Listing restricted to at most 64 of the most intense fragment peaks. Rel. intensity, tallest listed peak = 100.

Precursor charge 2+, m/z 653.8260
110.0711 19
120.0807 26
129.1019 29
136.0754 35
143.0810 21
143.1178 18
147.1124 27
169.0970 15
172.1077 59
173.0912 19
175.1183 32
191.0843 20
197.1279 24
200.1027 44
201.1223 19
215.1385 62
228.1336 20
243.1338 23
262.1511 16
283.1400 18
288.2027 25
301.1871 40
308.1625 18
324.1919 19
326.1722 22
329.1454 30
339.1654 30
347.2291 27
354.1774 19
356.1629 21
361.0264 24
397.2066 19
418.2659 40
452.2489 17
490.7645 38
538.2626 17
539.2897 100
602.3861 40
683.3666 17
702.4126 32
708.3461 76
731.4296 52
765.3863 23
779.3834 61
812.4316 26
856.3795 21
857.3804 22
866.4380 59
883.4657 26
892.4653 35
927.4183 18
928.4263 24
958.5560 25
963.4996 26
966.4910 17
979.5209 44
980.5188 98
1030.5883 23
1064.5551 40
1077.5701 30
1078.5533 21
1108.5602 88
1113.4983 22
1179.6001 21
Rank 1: NDPPATEFFIR
Chance of being right: 99%
Modified residues: none
Molecular formula: C60H87N15O18
Monoisotopic mass: 1305.6354 Da
Intensity explained: 24%
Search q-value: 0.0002
Neutral mass: 1305.637 Da
Fragment assignments: 120.0807 -> F immonium | 175.1183 -> y1 | 288.2027 -> y2 | 490.7645 -> y8(2+) | 539.2897 -> y9(2+) | 812.4316 -> y6 | 866.4380 -> y7-NH3 | 883.4657 -> y7 | 963.4996 -> y8-NH3 | 980.5188 -> y8 | 1077.5701 -> y9

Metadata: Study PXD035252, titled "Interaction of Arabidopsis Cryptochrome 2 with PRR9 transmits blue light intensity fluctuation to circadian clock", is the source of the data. The sample was sourced from Arabidopsis thaliana. Sample conditions: genotype: PRR9:PRR9-GFP transgenic; material: seedlings; treatment: blue light 40 µmol m-2 s-1; time: 5 h blue light from ZT0 (ZT5); medium: MS medium with 3% sucrose; extract: GFP-Trap immunoprecipitation of PRR9-GFP, on-bead trypsin digest. Digestion was done with trypsin. Fragment spectra were generated by HCD and measured on Orbitrap Fusion Lumos.